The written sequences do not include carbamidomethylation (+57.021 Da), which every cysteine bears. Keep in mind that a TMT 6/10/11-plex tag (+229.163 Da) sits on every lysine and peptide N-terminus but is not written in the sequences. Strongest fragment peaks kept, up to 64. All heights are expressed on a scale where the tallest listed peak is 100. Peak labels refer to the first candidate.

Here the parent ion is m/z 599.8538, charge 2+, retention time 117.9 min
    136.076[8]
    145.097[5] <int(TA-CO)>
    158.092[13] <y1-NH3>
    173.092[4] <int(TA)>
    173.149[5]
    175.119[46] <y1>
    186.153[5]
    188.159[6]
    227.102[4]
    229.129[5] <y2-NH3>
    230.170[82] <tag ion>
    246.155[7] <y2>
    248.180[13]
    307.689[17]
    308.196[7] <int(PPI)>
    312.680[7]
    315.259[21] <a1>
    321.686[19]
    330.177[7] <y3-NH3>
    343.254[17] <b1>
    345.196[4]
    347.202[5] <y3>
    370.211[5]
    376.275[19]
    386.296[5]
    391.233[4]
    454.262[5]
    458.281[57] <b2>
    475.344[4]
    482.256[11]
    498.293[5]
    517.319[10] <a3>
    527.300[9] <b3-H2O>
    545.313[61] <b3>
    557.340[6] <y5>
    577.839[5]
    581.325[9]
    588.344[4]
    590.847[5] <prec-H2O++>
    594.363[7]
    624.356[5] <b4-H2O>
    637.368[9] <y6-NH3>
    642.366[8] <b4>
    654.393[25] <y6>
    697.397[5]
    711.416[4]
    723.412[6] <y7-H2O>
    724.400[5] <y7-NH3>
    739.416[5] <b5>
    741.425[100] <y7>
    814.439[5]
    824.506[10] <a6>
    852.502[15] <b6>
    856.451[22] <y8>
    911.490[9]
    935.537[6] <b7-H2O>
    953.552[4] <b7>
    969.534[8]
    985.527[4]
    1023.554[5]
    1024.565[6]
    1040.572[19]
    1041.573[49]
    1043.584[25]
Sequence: IDSPPITAR
Confidence: confident
Modifications: only the fixed ones
Chemical formula: C50[13C]4H92N13[15N]O16
Explained intensity: 65%
Source protein: Pyruvate kinase PKM (PKM, P14618)
Protein positions: 35-43
Termini: one end was not made by the enzyme
Order taken from the database: none

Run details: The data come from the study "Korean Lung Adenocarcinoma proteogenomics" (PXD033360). Source organism: Homo sapiens. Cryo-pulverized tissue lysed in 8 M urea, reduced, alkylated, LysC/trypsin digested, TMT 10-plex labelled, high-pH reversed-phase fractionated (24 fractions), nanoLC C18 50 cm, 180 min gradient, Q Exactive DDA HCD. Sample details: material: lung tissue; clinical group: never-smoker lung adenocarcinoma without EGFR or ALK alteration; extract: tryptic peptides, high-pH reversed-phase fraction, global proteome; fraction: 15. The digesting enzyme was trypsin. Spectra were recorded on Q Exactive using HCD fragmentation.